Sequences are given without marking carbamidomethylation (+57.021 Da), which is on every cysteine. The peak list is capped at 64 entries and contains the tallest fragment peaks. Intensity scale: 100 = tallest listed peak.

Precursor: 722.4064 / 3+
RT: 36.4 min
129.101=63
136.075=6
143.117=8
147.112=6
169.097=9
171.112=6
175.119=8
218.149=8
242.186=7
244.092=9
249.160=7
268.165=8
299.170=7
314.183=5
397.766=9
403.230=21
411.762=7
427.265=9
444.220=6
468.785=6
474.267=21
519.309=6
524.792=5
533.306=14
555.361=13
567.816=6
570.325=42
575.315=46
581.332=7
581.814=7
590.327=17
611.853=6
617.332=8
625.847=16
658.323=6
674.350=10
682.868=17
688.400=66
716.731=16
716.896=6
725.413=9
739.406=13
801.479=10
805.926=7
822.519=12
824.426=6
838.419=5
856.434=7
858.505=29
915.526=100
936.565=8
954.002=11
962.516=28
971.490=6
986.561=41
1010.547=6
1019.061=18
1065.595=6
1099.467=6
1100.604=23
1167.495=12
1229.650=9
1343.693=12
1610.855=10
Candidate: KLGGAKPAVNENAGGIITAGQAK
How sure: very high
Also possible: n/a
Modified residues: none
Formula: C93H161N29O30
Mass error: +0.4 ppm
Explained intensity: 82%
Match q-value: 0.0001
Measured neutral mass: 2164.197 Da
Stretches of unproven order: G3-A5, P7-V9, G20-Q21
What each peak is: y1-H2O 129.101; int(LG-CO) 143.117; y1 147.112; int(PA) 169.097; int(LG) 171.112; y2 218.149; b2 242.186; int(NE) 244.092; int(PAV) 268.165; int(LGGA) 299.170; int(GGAK) 314.183; y4 403.230; b9^2 411.762; b5 427.265; b10^2 468.785; y5 474.267; b11-NH3^2 524.792; b11^2 533.306; b6 555.361; y6 575.315; b12-NH3^2 581.814; b12^2 590.327; b13-NH3^2 617.332; b13^2 625.847; b15-NH3^2 674.350; b15^2 682.868; y7 688.400; precursor-NH3^3 716.731; b16^2 739.406; y8 801.479; y17^2 805.926; b9 822.519; y9 858.505; y10 915.526; b10 936.565; y21-NH3^2 954.002; y21^2 962.516; y11 986.561; y22-NH3^2 1010.547; y22^2 1019.061; b11 1065.595; y12 1100.604; y13 1229.650; y14 1343.693; y17 1610.855

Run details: Derived from Lathyrus oleraceus. Sample conditions: material: chloroplast membrane fraction; extract: sucrose gradient membrane fraction, in-gel tryptic digest. For digestion, trypsin was used. The mass spectrometer used for acquisition was Orbitrap Eclipse.